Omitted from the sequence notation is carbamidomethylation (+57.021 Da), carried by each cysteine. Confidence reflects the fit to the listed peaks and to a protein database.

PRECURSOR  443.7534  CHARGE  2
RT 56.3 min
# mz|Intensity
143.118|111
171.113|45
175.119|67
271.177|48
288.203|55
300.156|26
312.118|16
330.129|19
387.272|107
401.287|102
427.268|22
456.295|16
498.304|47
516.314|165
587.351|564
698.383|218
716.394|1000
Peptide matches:
1. GLEAEVLR: very strong
Modified residues: none
Formula: C38H67N11O13
Theoretical neutral mass: 885.4920 Da
Mass error: +0.3 ppm
Matched intensity: 95%
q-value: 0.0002
Peak labels:
a2: 143.118
b2: 171.113
y1: 175.119
y2-NH3: 271.177
y2: 288.203
b3: 300.156
EAE-H2O internal: 312.118
EAE internal: 330.129
y3: 387.272
y4-H2O: 498.304
y4: 516.314
y5: 587.351
y6-H2O: 698.383
y6: 716.394

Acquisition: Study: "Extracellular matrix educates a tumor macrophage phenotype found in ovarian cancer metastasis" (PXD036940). The sample material stems from Homo sapiens. Sample details: clinical group: ovarian cancer metastasis; extract: ECM enrichment, urea solubilization, trypsin digest. Protease for the digest: trypsin. Measured on Q Exactive.